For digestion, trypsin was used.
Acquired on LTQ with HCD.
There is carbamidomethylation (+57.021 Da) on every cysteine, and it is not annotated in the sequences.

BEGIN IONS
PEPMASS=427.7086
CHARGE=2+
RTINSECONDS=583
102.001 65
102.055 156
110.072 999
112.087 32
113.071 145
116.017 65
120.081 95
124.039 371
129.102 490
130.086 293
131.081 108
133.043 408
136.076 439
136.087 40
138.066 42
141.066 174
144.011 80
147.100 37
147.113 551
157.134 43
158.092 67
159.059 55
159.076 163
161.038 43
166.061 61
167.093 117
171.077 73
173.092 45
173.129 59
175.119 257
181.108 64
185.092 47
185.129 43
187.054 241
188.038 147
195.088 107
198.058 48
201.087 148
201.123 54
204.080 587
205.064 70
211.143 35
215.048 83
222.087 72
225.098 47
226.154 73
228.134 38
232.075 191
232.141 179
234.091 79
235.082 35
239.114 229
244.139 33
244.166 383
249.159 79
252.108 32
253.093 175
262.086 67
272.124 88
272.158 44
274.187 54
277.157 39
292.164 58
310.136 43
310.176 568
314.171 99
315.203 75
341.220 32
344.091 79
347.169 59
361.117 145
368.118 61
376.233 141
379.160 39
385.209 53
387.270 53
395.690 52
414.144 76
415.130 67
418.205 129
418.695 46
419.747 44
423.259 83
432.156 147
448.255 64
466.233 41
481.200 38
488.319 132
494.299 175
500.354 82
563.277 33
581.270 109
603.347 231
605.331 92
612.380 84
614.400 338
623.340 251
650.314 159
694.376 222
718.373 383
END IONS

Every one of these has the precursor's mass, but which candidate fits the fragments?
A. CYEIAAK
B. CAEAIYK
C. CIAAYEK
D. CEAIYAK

Best fit: B
The b and y ion matches total 2 for A, 9 for B, 2 for C and 4 for D.

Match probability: 99%
Explained peaks:
ion	m/z
a2	204.080
y2	310.176
y1	147.113
y1-H2O	129.102
imm. Y	136.076
a1	133.043
y1-NH3	130.086
y5	623.340
y6	694.376
b2	232.075
y4	494.299
imm. E	102.055
b4	432.156
b3	361.117
internal-EAI	314.171
y5-H2O	605.331
internal-AEA	272.124
y3	423.259
b4-H2O	414.144
y2-H2O	292.164
internal-AEAI	385.209